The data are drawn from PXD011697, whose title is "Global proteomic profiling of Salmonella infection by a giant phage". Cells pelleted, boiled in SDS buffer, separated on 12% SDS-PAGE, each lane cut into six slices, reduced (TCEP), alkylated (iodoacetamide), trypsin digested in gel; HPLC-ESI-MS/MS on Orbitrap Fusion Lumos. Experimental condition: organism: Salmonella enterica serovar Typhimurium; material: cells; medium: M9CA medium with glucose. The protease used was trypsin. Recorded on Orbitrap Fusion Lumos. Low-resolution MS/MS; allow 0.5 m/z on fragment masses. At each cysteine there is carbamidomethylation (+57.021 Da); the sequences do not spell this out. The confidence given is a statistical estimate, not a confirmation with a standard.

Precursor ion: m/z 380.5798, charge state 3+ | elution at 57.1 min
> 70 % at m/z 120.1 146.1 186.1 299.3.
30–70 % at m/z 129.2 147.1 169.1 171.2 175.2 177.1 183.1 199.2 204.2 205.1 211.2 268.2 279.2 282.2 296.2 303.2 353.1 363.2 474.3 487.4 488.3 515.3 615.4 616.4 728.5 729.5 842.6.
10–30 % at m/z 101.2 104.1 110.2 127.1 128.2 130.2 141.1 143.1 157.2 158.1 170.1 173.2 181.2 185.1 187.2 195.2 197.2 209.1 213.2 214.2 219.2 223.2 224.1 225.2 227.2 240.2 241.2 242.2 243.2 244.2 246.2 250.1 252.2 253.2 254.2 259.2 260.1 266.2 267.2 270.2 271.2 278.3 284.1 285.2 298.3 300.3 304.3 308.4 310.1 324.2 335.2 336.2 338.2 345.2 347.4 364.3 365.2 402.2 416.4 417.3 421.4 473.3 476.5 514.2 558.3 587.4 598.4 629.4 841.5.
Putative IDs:
#1 IGQLLQALKR (firm, 99%)
Chemical formula: C51H94N16O13
Share of listed intensity explained: 20%
Bonds covered: 8 of 9
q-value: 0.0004
Ions assigned: 157.2 -> y1-H2O, 171.2 -> b2, 175.2 -> y1, 299.3 -> b3, 303.2 -> y2, 308.4 -> y5²⁺, 363.2 -> b7²⁺, 416.4 -> y3, 421.4 -> y7²⁺, 487.4 -> y4, 615.4 -> y5, 728.5 -> y6, 841.5 -> y7